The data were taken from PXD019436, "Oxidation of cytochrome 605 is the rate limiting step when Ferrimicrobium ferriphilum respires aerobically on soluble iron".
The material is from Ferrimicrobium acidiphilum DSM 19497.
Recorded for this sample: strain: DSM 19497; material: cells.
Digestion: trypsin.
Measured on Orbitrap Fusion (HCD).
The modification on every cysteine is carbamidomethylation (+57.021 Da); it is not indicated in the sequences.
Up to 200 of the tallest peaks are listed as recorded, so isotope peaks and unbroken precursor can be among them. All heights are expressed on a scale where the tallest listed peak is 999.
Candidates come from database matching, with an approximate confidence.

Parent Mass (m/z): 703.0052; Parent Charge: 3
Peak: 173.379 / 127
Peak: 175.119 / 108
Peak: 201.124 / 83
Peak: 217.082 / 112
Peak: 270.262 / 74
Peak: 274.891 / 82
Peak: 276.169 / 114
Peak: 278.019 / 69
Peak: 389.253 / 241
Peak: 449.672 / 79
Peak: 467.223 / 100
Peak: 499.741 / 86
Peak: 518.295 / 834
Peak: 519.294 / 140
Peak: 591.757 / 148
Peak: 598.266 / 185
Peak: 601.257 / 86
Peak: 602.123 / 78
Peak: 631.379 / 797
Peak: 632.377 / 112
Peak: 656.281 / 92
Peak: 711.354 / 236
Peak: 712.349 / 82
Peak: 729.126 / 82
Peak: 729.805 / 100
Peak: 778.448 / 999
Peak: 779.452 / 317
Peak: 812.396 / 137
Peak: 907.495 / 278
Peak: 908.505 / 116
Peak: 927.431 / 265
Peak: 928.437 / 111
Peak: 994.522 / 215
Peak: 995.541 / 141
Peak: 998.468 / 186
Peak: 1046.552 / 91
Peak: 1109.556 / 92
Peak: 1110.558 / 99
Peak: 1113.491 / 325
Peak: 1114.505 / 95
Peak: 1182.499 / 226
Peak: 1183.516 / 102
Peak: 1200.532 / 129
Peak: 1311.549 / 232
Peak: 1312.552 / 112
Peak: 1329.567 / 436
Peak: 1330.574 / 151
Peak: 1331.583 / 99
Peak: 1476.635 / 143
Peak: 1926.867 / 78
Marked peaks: [(175.119, "y1"), (276.169, "y2"), (389.253, "y3"), (518.295, "y4"), (631.379, "y5"), (778.448, "y6"), (907.495, "y7"), (994.522, "y8"), (1109.556, "y9"), (467.223, "b4"), (598.266, "b5"), (711.354, "b6"), (812.396, "b7"), (927.431, "b8"), (998.468, "b9"), (499.741, "b9 2+"), (1113.491, "b10"), (1200.532, "b11"), (1329.567, "b12"), (1476.635, "b13"), (1182.499, "b11-H2O"), (591.757, "b11-H2O 2+"), (1311.549, "b12-H2O"), (656.281, "b12-H2O 2+"), (729.805, "b13-H2O 2+"), (201.124, "a2"), (217.082, "int. TD"), (519.294, "y4 isotope"), (632.377, "y5 isotope"), (779.452, "y6 isotope"), (908.505, "y7 isotope"), (928.437, "b8 isotope"), (1110.558, "y9 isotope"), (1312.552, "b12-H2O isotope"), (1330.574, "b12 isotope"), (1331.583, "b12 2nd isotope")]
Top hit: DLTHMLTDADSEFLQ[+0.9840]ITR [0.99]
Calculated mass: 2105.9939 Da
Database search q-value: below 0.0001
Protein's organism: Ferrimicrobium acidiphilum
Order not fixed by the main ion series: D1-H4